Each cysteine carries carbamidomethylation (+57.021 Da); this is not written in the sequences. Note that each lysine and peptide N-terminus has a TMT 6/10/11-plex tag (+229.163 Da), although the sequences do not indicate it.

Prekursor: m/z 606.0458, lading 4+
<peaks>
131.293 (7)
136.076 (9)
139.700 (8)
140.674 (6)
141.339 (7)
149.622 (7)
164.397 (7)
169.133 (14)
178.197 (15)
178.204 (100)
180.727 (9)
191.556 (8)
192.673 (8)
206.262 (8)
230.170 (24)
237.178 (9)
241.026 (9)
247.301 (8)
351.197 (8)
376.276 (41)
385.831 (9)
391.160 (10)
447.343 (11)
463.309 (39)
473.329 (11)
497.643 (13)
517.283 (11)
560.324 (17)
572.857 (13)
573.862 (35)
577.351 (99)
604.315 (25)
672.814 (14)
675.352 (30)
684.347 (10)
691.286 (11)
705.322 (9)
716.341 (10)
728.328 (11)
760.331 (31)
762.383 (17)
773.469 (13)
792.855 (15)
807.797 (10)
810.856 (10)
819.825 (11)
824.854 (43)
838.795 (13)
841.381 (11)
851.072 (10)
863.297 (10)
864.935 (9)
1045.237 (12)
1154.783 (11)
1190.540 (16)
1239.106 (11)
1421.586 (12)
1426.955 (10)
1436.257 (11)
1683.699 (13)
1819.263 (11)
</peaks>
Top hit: AESSASM[+15.9949]ESEHQEPVNSK
Probability correct: 99%
PTMs: oxidation on M7
Elemental formula: C93[13C]8H163N25[15N]2O39S
Intensity explained: 40%
Bonds covered: 9 of 17
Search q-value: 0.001
Source protein: Vacuolar protein sorting 13D (Vps13d, B1ART2)
Position in protein: 1858-1875
Organism: Mus musculus
Neutral mass: 2420.154 Da
Peak assignments: 376.28 y1 | 463.31 y2 | 577.35 y3 | 773.47 y5 | 517.28 b3 | 604.32 b4 | 675.35 b5 | 762.38 b6 | 760.33 b12++ | 824.85 b13++ | 560.32 y3-NH3 | 1190.54 b10-CH4SO | 230.17 intact tag

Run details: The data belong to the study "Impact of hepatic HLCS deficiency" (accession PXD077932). Organism of origin: Mus musculus. Experimental condition: run type: fraction series; material: liver; genotype: Hlcs floxed; time: 24 h fasted; tmt mix: eGFP-injected control and iCre-injected Hlcs liver knockout; fraction: 6. The proteins had been digested by trypsin. Acquisition details: instrument Orbitrap Fusion Lumos, fragmentation HCD.